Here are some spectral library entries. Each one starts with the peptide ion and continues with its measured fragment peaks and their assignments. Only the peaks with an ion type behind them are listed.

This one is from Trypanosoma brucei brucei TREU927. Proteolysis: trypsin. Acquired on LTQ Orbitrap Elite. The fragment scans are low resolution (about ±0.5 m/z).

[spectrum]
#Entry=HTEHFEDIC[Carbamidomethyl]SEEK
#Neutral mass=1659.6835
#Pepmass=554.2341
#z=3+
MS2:
239.2 | 0.18 "b2"
258.2 | 0.20 "y2-H2O"
276.1 | 0.48 "y2"
368.2 | 0.23 "b3"
391.4 | 0.63 "b6^2+"
439.8 | 0.71 "b7-H2O^2+"
448.8 | 1.00 "b7^2+"
492.4 | 0.38 "y4"
578.7 | 0.22 "y9^2+"
585.3 | 0.20 "b9^2+"
647.4 | 0.18 "y10^2+"
652.3 | 0.97 "y5 or b5"
693.4 | 0.36 "b11^2+"
762.4 | 0.37 "y12^2+"
765.4 | 0.52 "y6"
766.5 | 0.18 "y6 iso1"
880.5 | 0.49 "y7"
881.5 | 0.21 "y7 iso1"
1009.5 | 0.44 "y8 or b8"
Confidence: high